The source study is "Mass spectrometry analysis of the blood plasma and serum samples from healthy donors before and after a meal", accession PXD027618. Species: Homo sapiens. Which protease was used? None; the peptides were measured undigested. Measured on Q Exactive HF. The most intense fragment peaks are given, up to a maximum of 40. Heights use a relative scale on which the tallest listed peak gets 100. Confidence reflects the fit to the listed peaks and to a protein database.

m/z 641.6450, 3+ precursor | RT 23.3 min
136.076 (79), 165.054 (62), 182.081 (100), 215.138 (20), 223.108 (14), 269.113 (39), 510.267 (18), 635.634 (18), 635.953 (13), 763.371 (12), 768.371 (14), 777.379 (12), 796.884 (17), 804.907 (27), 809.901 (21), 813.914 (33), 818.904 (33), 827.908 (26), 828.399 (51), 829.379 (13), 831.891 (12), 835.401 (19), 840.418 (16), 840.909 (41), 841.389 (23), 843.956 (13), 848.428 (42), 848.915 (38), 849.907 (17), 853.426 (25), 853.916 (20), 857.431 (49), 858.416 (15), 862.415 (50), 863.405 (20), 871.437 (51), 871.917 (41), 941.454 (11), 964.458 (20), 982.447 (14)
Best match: ELERPGGNEITRGGSTSY - fairly confident
Chemical formula: C79H127N25O31 | Mass error: +0.1 ppm | Share of listed intensity explained: 56% | Bond coverage: 7 of 17 | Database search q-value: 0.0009 | Protein: Fibrinogen alpha chain (FGA, P02671) | Taxon: Homo sapiens | Measured neutral mass: 1921.913 Da | Stretches of unproven order: E1-L2, E3-N8, T11-S15
Annotation: 182.08 (y1) | 136.08 (Y immonium) | 871.44 (b17++) | 828.40 (y8) | 862.42 (b17-H2O++) | 840.91 (y16++) | 269.11 (y2) | 818.90 (b16-H2O++) | 827.91 (b16++) | 853.43 (b8) | 964.46 (b9-H2O) | 215.14 (a2) | 835.40 (b8-H2O) | 635.63 (prec-H2O+++) | 510.27 (b4-H2O) | 982.45 (b9) | 768.37 (b15-H2O++) | 777.38 (b15++) | 831.89 (y16-H2O++) | 941.45 (y9)